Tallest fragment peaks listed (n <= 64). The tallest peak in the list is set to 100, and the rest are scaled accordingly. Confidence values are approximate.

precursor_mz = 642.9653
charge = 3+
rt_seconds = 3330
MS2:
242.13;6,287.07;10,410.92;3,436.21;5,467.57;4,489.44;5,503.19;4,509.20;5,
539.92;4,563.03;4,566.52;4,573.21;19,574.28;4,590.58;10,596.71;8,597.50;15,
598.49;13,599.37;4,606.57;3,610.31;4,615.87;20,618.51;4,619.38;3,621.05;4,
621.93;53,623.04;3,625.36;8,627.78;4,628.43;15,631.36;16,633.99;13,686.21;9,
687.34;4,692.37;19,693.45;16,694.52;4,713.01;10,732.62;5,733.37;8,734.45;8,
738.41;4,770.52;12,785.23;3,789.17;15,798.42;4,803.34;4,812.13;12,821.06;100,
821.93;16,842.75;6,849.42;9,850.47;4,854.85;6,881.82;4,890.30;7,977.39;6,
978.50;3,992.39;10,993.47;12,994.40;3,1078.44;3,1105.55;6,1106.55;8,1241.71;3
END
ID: (+57.02)-TKTDNDAFGAYLHM(+15.99)GGR, 0.45; alternatively TK(+57.02)TDNDAFGAYLHM(+15.99)GGR, 0.25
These differ only in where the modification sits.
Ion assignments for the first candidate:
  287.07 b2+
  436.21 y4+
  489.44 y9++
  503.19 b4+
  539.92 b10++
  573.21 y5+
  574.28 y5+ isotope
  590.58 y16+++
  686.21 y6+
  687.34 y6+ isotope
  713.01 y13++
  770.52 y14++
  785.23 b7-H2O+
  803.34 b7+
  821.06 y15++
  849.42 y7+
  850.47 y7+ isotope
  977.39 y9+
  978.50 y9+ isotope
  1078.44 b10+

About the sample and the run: The biological source of the sample is Staphylococcus aureus subsp. aureus str. Newman. Proteins were cut into peptides with trypsin. How were the ions fragmented? By CID. Fragments were measured at unit resolution, so match them within 0.5 m/z.